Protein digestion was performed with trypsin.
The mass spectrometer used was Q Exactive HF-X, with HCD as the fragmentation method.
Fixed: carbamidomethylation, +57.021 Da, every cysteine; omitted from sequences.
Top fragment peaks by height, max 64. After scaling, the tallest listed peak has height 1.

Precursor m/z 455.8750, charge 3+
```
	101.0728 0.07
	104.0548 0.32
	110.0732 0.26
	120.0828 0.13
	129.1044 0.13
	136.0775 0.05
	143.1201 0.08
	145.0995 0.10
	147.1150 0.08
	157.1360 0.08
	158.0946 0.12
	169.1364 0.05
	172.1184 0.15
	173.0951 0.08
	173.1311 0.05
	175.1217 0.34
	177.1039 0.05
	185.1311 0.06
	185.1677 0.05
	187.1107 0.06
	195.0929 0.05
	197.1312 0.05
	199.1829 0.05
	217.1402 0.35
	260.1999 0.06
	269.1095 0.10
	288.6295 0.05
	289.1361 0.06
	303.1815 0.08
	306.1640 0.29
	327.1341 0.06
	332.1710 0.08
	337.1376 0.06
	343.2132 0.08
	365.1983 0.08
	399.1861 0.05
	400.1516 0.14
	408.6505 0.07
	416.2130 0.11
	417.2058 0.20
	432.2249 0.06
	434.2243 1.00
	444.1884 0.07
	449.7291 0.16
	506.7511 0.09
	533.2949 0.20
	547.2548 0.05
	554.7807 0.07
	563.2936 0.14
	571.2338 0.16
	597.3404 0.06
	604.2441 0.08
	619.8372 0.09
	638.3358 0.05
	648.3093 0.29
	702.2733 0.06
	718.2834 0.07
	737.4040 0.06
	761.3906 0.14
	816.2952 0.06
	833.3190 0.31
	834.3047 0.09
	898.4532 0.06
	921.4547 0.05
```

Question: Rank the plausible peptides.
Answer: MMHGFNDVQMR, almost certain, 99%

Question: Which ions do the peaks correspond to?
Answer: 175.1217 y1, 306.1640 y2, 434.2243 y3, 533.2949 y4, 400.1516 b3, 604.2441 b5, 718.2834 b6, 833.3190 b7, 158.0946 y1-NH3, 289.1361 y2-NH3, 416.2130 y3-H2O, 816.2952 b7-NH3, 408.6505 b7-NH3(2+), 269.1095 internal-MH, 101.0728 immonium Q, 104.0548 immonium M, 110.0732 immonium H, 120.0828 immonium F

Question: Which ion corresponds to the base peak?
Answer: The peak at m/z 434.2243 comes from y3, that is, the last 3 residues (QMR), charge 1+.

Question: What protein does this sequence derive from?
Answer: Component of an iron-sulfur oxidase (lutB, A0A1D2KNF7, Brochothrix thermosphacta), residues 396 to 406.

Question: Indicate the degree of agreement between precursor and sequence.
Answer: Referenced to the computed m/z of 455.8669, the error is +17.8 ppm.